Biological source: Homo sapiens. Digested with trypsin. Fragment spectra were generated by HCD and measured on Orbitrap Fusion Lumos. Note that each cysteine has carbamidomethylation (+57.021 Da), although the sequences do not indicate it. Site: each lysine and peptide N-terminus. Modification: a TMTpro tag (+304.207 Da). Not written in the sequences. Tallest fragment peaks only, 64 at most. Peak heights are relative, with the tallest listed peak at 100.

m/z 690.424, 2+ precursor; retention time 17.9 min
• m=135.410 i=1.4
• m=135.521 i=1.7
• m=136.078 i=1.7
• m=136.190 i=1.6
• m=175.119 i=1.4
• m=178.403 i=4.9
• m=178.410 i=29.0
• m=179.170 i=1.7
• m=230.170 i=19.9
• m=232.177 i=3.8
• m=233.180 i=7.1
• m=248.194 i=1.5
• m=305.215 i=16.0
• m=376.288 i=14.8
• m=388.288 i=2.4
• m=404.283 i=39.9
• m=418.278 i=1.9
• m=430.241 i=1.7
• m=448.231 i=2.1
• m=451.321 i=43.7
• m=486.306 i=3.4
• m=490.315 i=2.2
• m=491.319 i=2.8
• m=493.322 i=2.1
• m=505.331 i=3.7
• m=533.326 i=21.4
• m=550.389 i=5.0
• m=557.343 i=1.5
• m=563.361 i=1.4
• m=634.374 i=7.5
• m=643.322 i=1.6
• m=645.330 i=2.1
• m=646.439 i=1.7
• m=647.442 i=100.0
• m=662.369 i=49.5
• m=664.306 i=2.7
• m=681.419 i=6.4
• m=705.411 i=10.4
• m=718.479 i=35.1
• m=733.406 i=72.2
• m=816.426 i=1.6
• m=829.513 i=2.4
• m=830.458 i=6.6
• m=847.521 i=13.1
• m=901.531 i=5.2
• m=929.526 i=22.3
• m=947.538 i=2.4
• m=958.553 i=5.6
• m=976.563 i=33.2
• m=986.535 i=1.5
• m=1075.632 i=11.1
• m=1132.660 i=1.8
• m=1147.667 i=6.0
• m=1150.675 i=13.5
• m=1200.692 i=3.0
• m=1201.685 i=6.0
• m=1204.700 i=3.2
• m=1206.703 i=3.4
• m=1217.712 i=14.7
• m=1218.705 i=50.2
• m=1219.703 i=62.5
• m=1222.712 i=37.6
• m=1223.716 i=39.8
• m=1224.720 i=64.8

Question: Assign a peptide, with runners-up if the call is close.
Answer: VEEAPVK
Estimated probability: 0.99
Close rivals: none in contention

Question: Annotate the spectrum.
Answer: whole tag 305.215; a1 376.288; b1 404.283; y1 451.321; a2 505.331; b2 533.326; y2 550.389; a3 634.374; y3 647.442; b3 662.369; prec-H2O^2 681.419; a4 705.411; y4 718.479; b4 733.406; y5-H2O 829.513; b5 830.458; y5 847.521; a6 901.531; b6 929.526; y6-H2O 958.553; y6 976.563

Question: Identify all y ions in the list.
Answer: y1, y2, y3, y4, y5 and y6.

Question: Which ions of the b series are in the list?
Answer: b1, b2, b3, b4, b5 and b6.